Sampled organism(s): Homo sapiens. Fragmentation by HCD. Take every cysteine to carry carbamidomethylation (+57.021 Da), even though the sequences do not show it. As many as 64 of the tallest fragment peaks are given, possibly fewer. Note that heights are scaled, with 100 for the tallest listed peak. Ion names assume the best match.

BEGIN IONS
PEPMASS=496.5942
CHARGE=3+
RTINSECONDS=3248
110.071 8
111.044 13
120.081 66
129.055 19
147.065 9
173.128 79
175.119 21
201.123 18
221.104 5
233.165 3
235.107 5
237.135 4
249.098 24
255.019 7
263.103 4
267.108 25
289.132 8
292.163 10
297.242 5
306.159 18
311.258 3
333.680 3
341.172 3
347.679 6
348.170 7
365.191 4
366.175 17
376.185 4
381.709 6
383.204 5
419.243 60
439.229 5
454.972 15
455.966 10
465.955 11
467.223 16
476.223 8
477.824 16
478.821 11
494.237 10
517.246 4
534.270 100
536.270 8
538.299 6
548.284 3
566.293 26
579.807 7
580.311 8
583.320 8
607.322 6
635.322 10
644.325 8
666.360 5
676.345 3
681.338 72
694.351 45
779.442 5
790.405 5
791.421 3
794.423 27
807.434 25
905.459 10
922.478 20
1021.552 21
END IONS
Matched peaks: y(1) +R (175.119), y(2) +M (306.159), y(3) +L (419.243), y(4) +D (534.270), y(5) +F (681.338), y(5)^2 (341.172), y(6) +L (794.423), y(7) +Q (922.478), y(8) +V (1021.552), y(9)^2 +H (579.807), y(10)^2 +E (644.325), b(2) +SL (201.123), b(4) +EH (467.223), b(5) +V (566.293), b(6) +Q (694.351), b(6)^2 (347.679), b(7) +L (807.434), y(2)-NH3 (289.132), y(4)-NH3 (517.246), y(7)-NH3 (905.459), y(10)-H2O^2 (635.322), b(5)-H2O (548.284), b(6)-H2O (676.345), b(7)-NH3 (790.405), a(2) (173.128), a(4) (439.229), a(5) (538.299), a(6) (666.360), a(7) (779.442), int(FD-CO) (235.107), int(HV) (237.135), int(EH-H2O) (249.098), int(FD) (263.103), int(EH) (267.108), int(HVQ) (365.191), int(EHV) (366.175), int(LFD) (376.185), int(EHVQ) (494.237), immonium H (110.071), immonium F (120.081), y(9)^2 iso1 (580.311)
Putative peptide: SLEHVQLFDLMR (prob. 99%)
Molecular formula: C66H106N18O19S | Calculated monoisotopic mass: 1486.7602 Da | Matched intensity: 81% | Bonds covered: 10 of 11 | Residues whose order the peaks leave open: S1-L2